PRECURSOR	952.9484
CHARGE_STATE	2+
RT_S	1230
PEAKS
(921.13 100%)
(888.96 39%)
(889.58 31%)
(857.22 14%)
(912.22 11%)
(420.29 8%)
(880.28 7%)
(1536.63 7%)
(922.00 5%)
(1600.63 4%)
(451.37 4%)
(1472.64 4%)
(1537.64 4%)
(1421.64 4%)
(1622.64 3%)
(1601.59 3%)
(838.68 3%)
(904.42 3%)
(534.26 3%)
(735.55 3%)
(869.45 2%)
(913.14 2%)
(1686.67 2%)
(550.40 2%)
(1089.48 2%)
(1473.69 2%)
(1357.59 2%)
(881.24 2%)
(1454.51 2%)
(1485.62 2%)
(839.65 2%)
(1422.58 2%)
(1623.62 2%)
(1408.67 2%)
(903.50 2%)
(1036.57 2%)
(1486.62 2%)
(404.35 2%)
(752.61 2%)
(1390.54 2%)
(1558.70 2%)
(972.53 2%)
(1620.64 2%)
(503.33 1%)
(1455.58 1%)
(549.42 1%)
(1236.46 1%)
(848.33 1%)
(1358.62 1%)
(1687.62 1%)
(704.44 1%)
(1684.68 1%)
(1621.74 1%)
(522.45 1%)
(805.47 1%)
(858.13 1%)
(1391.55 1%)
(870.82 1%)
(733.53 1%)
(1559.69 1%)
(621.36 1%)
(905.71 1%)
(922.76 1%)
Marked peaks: b1 = 420.29, y1 = 451.37, b2 = 534.26, b5 = 869.45, b7 = 1089.48, b10 = 1454.51, b10 isotope = 1455.58, y10 = 1485.62, y10 isotope = 1486.62
Top hit: [iTRAQ8plex]-DNSTM[Oxidation]GYM[Dioxidation]MAK[iTRAQ8plex]
Confidence in the match: 25%
Other contenders: [iTRAQ8plex]-DNSTM[Oxidation]GYMM[Dioxidation]AK[iTRAQ8plex] (15%)
Neutral mass: 1903.882 Da

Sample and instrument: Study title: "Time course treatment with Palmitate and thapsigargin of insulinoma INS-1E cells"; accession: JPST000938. The specimen is from Rattus rattus. Sample conditions: material: INS-1E insulinoma cells; strain: INS-1E. The peptides come from proteins digested with trypsin. Which instrument and fragmentation? LTQ Orbitrap Velos and CID. MS2 resolution: low (0.5 m/z tolerance).